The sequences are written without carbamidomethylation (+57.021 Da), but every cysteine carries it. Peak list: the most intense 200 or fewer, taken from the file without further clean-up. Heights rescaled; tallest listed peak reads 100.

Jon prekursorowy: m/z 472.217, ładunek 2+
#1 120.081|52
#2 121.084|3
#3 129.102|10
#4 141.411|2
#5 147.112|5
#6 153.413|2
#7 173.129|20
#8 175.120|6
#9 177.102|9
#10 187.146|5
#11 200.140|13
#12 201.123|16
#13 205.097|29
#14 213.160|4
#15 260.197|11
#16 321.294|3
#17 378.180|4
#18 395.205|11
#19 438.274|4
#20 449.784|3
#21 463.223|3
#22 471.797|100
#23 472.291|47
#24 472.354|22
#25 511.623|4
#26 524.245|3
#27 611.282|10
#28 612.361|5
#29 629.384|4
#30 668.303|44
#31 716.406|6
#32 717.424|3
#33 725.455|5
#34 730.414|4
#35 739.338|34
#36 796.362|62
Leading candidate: FGAGSEYGR
Probability: 99%
Modifications: none
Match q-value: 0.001
Measured neutral mass: 942.419 Da
Order taken from the database: Y7-G8
Peak labels: y1 = 175.120, y3 = 395.205, y4 = 524.245, y5 = 611.282, y6 = 668.303, y7 = 739.338, y8 = 796.362, b2 = 205.097, y3-17 = 378.180, a2 = 177.102, immonium F = 120.081, immonium F+i = 121.084

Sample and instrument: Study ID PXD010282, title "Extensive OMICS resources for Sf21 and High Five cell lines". The study covers Spodoptera frugiperda and Trichoplusia ni. Experimental condition: strain: High Five; material: cells; extract: tryptic peptides, high pH reversed-phase prefractionated; method: MaxQuant Andromeda peak list, HCD FTMS. enzyme=trypsin. Peaks come from MaxQuant's processed lists, in which most multiply charged fragments are given as 1+.